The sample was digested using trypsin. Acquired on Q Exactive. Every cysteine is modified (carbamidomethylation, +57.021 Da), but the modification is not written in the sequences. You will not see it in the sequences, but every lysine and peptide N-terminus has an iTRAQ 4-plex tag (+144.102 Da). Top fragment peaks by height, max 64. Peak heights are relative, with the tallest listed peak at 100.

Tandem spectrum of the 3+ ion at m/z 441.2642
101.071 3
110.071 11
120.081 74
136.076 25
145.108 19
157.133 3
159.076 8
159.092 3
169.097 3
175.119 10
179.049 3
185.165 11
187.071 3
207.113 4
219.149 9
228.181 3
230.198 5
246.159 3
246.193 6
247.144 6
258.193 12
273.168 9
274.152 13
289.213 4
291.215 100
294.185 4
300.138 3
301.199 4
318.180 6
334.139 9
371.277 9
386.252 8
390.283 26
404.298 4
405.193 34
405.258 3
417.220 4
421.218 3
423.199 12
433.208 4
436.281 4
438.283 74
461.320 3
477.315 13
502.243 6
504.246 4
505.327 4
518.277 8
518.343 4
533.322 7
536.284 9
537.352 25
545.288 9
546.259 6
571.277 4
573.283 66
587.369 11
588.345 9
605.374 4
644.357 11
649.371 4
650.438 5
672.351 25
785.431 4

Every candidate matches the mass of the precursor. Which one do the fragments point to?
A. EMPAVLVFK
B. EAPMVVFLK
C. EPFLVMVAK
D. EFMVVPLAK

A: EMPAVLVFK.

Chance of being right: 0.99
Assignments:
mz,ion
120.081,Imm-F
145.108,whole tag
169.097,int. PA
219.149,int. VF-CO
246.159,a1
247.144,int. VF
274.152,b1
291.215,y1
300.138,int. MPA
405.193,b2
438.283,y2
502.243,b3
537.352,y3
545.288,a4
573.283,b4
644.357,a5
650.438,y4
672.351,b5
785.431,b6